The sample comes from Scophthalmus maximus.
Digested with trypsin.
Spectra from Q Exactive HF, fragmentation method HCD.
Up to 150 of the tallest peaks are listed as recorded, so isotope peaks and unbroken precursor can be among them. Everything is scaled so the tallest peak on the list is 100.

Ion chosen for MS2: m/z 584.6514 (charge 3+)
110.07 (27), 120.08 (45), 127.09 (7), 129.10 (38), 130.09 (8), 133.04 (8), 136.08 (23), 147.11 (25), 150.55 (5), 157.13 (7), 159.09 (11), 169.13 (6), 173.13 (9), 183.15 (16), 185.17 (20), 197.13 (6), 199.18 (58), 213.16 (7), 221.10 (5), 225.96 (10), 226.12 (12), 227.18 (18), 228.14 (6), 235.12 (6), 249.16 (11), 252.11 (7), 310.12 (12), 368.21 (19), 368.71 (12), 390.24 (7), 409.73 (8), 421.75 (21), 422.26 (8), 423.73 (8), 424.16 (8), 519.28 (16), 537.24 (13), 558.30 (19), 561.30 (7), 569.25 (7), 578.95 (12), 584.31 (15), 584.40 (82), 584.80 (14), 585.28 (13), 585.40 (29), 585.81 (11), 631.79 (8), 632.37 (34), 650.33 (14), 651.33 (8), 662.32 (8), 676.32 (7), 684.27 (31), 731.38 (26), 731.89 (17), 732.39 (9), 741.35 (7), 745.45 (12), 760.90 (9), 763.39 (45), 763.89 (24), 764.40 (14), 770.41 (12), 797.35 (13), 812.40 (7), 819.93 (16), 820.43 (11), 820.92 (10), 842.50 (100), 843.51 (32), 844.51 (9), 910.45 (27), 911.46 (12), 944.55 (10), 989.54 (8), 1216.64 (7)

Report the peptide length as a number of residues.
Number of residues: 16.

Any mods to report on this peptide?
Yes. On the peptide: oxidation on M8.

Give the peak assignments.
{"147.11": "y1+", "390.24": "y4+", "519.28": "y5+", "632.37": "y6+", "745.45": "y7+", "842.50": "y8+", "421.75": "y8++", "989.54": "y9+", "763.39": "y14++", "819.93": "y15++", "227.18": "b2+", "650.33": "b6+", "910.45": "b8+", "129.10": "y1-H2O+", "130.09": "y1-NH3+", "1216.64": "b11-NH3+", "199.18": "a2+", "228.14": "int NL", "252.11": "int HN", "310.12": "int DGH", "424.16": "int DGHN", "110.07": "imm. H", "422.26": "y8++ isotope", "651.33": "b6+ isotope", "763.89": "y14++ isotope", "911.46": "b8+ isotope"}

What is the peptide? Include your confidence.
LLDGHNLM[+15.9949]PLLEGSVK (0.99)

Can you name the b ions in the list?
b2, b6 and b8.

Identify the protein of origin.
PX domain-containing protein (F2P81_020971, A0A6A4S6P2), residues 1028 to 1043 (not unique: other genes encoding it, 2).